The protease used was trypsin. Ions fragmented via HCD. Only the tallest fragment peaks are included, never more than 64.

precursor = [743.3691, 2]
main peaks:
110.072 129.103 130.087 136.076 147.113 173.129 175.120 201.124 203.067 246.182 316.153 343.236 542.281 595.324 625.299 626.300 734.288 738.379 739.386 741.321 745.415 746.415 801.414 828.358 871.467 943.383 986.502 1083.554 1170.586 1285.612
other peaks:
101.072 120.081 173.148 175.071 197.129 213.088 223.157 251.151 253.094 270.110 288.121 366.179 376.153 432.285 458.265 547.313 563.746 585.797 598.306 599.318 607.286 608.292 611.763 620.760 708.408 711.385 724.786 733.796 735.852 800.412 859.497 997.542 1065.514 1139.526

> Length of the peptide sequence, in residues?
13 residues in total.

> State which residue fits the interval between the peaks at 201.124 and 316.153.
The gap equals 115.029 and corresponds to aspartate (D), which has a residue mass of 115.027.

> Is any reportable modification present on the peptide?
Negative.

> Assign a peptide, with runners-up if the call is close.
1) SLDSPDYLHDPVK 99%

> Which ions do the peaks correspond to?
H immonium 110.072
y1-H2O 129.103
y1-NH3 130.087
Y immonium 136.076
y1 147.113
a2 173.129
internal DS-CO 175.071
internal PV 197.129
b2 201.124
internal DS 203.067
internal PD 213.088
internal LH-CO 223.157
y2 246.182
internal LH 251.151
internal HD 253.094
b3 316.153
y3 343.236
internal LHD 366.179
internal PDY 376.153
y4 458.265
y9++ 542.281
y10++ 585.797
y5 595.324
internal PDYLH 626.300
y6 708.408
internal PDYLHD 741.321
y7 871.467
y8 986.502
y9 1083.554
y10 1170.586
y11 1285.612

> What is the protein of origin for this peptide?
D-lactate dehydrogenase [cytochrome] 1, mitochondrial (DLD1, P32891), residues 94 to 106.

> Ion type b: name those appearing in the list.
b2 and b3.